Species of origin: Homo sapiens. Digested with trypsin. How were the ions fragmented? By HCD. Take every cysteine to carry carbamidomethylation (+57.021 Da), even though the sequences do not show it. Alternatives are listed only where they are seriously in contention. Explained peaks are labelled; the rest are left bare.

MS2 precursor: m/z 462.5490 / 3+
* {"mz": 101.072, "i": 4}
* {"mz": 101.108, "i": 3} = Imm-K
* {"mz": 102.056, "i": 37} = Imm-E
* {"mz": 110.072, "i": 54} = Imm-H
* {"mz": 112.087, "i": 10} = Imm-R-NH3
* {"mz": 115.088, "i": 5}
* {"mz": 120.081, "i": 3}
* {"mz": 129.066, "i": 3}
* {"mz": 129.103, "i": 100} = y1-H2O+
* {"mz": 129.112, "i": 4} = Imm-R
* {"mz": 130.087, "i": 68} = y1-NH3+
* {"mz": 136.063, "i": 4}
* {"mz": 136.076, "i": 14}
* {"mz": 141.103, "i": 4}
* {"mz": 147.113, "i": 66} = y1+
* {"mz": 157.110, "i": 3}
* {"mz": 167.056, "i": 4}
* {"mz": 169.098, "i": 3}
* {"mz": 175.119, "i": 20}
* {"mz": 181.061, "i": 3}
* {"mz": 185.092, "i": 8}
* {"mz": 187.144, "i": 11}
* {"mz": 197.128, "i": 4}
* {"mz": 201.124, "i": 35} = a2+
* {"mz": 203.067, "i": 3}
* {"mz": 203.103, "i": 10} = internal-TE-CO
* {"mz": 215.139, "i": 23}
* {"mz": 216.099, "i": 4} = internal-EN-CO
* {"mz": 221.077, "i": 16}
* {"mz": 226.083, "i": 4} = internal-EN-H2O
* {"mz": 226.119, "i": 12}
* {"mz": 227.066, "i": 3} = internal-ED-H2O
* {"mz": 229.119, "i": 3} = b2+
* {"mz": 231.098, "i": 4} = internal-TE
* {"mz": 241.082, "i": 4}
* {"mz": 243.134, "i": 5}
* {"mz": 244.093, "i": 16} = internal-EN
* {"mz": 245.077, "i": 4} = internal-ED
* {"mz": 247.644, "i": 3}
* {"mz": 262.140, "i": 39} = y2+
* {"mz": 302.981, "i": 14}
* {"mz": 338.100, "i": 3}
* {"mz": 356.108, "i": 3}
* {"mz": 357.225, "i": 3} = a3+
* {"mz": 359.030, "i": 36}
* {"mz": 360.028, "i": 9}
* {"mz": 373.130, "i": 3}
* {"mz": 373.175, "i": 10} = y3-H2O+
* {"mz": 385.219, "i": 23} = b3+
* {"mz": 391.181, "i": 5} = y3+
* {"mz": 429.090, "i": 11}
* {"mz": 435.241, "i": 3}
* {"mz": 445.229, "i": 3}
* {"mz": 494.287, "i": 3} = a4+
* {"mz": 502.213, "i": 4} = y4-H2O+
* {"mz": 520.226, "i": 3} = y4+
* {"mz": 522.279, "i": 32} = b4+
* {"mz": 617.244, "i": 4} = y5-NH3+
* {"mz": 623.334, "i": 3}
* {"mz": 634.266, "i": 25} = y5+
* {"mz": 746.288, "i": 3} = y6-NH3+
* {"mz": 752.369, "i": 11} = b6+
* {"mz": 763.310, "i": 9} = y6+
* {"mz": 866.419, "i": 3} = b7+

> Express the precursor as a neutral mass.
First m/z − 1.00728, then × 3: 1384.625 Da.

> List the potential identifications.
* DLRHTENEEDK [0.99]

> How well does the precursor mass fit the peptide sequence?
Theoretical m/z = 462.5479, thus error = +2.4 ppm.

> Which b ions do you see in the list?
b2, b3, b4, b6 and b7.